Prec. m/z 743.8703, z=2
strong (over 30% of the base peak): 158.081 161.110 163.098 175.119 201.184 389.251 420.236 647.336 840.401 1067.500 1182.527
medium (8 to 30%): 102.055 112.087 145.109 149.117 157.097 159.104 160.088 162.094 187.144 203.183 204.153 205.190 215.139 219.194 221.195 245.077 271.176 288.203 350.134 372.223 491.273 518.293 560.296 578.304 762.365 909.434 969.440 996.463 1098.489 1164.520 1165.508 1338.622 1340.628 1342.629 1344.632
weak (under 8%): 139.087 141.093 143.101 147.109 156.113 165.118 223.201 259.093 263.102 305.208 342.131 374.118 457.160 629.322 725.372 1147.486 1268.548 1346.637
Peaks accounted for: 175.119 y1 +R; 288.203 y2 +L; 389.251 y3 +T; 518.293 y4 +E; 647.336 y5 +E; 762.365 y6 +D; 909.434 y7 +F; 996.463 y8 +S; 1067.500 y9 +A; 420.236 b1 +[iTRAQ8plex]-D; 491.273 b2 +A; 578.304 b3 +S; 725.372 b4 +F; 840.401 b5 +D; 969.440 b6 +E; 1098.489 b7 +E; 271.176 y2-NH3; 372.223 y3-NH3; 629.322 y5-H2O; 560.296 b3-H2O; 187.144 internal-TL-CO; 215.139 internal-TL; 245.077 internal-DE; 259.093 internal-EE; 263.102 internal-FD; 350.134 internal-SFD; 374.118 internal-DEE; 102.055 Imm-E; 112.087 Imm-R-NH3
Proposed peptides:
1. [iTRAQ8plex]-DASFDEETLR	very strong
PTMs: an iTRAQ 8-plex tag on the N-terminus
Elemental formula: C56[13C]7H99N16[15N]O24
Explained intensity: 53%
Backbone bonds with an ion: 9 of 9
Species: Phaeodactylum tricornutum
Precursor neutral mass: 1485.726 Da
Residues the ladder does not order: none

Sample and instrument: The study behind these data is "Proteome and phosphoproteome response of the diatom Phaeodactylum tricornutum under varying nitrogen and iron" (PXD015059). Sample origin: Phaeodactylum tricornutum. Sample details: material: cells. The protein sample was treated with trypsin for digestion. Run on LTQ Orbitrap Velos.